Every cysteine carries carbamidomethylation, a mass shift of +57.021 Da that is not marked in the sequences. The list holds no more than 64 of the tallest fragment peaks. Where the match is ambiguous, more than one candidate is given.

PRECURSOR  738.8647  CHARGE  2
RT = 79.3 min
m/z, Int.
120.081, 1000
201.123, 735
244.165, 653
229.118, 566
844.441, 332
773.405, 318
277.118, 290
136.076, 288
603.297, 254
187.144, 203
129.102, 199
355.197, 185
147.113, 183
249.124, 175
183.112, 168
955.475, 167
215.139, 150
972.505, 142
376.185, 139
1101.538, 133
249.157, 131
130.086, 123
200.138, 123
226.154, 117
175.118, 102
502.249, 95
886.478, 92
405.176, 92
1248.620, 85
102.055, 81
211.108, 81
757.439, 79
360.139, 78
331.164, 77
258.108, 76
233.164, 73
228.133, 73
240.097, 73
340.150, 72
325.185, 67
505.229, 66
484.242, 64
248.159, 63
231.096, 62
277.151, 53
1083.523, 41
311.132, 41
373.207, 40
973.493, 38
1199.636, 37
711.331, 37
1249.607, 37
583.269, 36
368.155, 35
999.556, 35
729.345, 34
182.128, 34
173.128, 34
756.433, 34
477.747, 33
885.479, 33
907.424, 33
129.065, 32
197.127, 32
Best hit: DLFEQAGITEEPK - very strong
Cleavages seen: 10 of 12
Precursor neutral mass: 1475.715 Da
Ion assignments: 102.055 (imm. E), 120.081 (imm. F), 129.065 (int. AG), 129.102 (y1-H2O), 130.086 (y1-NH3), 147.113 (y1), 187.144 (int. IT-CO), 197.127 (int. IT-H2O), 201.123 (a2), 211.108 (b2-H2O), 215.139 (int. IT), 226.154 (y2-H2O), 229.118 (b2), 231.096 (int. TE), 240.097 (int. EQ-H2O), 244.165 (y2), 249.124 (int. FE-CO), 258.108 (int. EQ), 277.118 (int. FE), 355.197 (y3-H2O), 360.139 (int. TEE), 373.207 (y3), 376.185 (b3), 405.176 (int. FEQ), 477.747 (y9-H2O++), 484.242 (y4-H2O), 502.249 (y4), 505.229 (b4), 603.297 (y5), 773.405 (y7), 844.441 (y8), 955.475 (y9-NH3), 972.505 (y9), 973.493 (y9 M+1), 1083.523 (y10-H2O), 1101.538 (y10), 1248.620 (y11), 1249.607 (y11 M+1)

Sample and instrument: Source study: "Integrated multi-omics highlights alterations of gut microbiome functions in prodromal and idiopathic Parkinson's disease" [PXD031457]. Conditions of this sample: organism: human gut metagenome; material: feces. Protease: trypsin. Instrument used: Q Exactive HF.